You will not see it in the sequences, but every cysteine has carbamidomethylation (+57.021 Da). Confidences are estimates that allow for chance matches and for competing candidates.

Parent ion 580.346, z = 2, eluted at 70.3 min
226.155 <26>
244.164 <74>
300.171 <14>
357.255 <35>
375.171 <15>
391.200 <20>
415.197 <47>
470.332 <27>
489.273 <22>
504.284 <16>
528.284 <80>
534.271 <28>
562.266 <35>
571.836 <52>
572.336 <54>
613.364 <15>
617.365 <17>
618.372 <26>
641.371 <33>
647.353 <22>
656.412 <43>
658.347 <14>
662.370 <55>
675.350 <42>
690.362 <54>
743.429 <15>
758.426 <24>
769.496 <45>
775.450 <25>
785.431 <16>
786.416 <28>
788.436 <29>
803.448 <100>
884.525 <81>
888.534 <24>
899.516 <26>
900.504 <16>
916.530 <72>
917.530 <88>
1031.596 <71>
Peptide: KFDLWLLPK
Probability correct: 50%
Alternative assignments: KFDIWLLPK - 50%
Annotation for the leading candidate:
y2-H2O: 226.155
y2: 244.164
internal-LW: 300.171
y3: 357.255
b3: 391.200
internal-DLW: 415.197
y4: 470.332
b4: 504.284
internal-DLWL: 528.284
internal-FDLW: 562.266
parent-NH3++: 571.836
parent-NH3++ iso1: 572.336
y5: 656.412
a5: 662.370
b5: 690.362
y6: 769.496
a6: 775.450
b6-H2O: 785.431
b6-NH3: 786.416
b6: 803.448
y7: 884.525
a7: 888.534
b7-NH3: 899.516
b7: 916.530
y8: 1031.596

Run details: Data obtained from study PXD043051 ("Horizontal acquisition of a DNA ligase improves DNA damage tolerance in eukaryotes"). The sample material stems from Adineta vaga. Digestion: trypsin. MS/MS acquired on timsTOF Pro.